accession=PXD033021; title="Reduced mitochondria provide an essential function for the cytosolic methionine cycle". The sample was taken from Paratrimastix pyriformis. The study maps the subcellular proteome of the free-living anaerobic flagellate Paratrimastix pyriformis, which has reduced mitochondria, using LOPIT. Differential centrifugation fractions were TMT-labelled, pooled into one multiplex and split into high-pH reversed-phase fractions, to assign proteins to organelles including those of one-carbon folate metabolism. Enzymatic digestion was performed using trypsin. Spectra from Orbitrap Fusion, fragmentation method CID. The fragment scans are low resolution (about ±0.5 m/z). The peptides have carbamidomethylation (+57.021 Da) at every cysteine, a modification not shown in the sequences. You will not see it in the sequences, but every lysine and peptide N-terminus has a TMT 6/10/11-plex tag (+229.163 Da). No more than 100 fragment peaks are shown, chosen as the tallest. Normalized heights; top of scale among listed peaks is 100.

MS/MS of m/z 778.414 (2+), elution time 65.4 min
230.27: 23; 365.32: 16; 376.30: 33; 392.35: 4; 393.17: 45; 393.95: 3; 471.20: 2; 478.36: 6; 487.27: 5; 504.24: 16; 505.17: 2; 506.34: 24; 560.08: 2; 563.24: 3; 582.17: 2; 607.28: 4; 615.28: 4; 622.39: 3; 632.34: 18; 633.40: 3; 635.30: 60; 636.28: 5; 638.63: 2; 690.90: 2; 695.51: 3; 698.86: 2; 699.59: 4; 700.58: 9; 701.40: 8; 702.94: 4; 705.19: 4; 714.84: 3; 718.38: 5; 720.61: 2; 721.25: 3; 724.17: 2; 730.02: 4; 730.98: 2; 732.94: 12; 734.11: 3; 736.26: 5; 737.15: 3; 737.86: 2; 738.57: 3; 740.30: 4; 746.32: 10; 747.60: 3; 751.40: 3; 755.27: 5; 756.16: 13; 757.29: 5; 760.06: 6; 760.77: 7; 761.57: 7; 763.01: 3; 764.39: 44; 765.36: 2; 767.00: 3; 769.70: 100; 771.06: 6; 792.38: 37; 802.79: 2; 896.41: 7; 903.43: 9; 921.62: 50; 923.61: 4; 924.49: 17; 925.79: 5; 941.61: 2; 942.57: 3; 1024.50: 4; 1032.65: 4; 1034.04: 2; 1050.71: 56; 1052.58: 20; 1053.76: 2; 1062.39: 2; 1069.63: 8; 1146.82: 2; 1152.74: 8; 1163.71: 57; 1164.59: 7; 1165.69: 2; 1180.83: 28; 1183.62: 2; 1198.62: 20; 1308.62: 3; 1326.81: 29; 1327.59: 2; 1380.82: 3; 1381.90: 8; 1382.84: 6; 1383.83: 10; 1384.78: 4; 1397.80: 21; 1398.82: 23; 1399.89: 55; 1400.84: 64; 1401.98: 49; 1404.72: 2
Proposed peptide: YLEECQQK
Confidence in the match: almost certain, 99%
Next best: none
Mods: only the fixed ones
Chemical formula: C62[13C]8H112N14[15N]2O21S
Intensity explained: 53%
Bond coverage: 7 of 7
Protein: MYND-type domain-containing protein (PAPYR_369, A0ABQ8UVK3)
Protein's organism: Paratrimastix pyriformis
Order not shown by the fragments: none
What each peak is:
m/z 365.32: a1
m/z 376.30: y1
m/z 393.17: b1
m/z 478.36: a2
m/z 487.27: y2-NH3
m/z 504.24: y2
m/z 505.17: y2 isotope
m/z 506.34: b2
m/z 607.28: a3
m/z 632.34: y3
m/z 633.40: y3 isotope
m/z 635.30: b3
m/z 636.28: b3 isotope
m/z 746.32: b4-H2O
m/z 764.39: b4
m/z 765.36: b4 isotope
m/z 769.70: precursor-H2O(2+)
m/z 792.38: y4
m/z 903.43: y5-H2O
m/z 921.62: y5
m/z 924.49: b5
m/z 1050.71: y6
m/z 1052.58: b6
m/z 1053.76: b6 isotope
m/z 1163.71: y7
m/z 1164.59: y7 isotope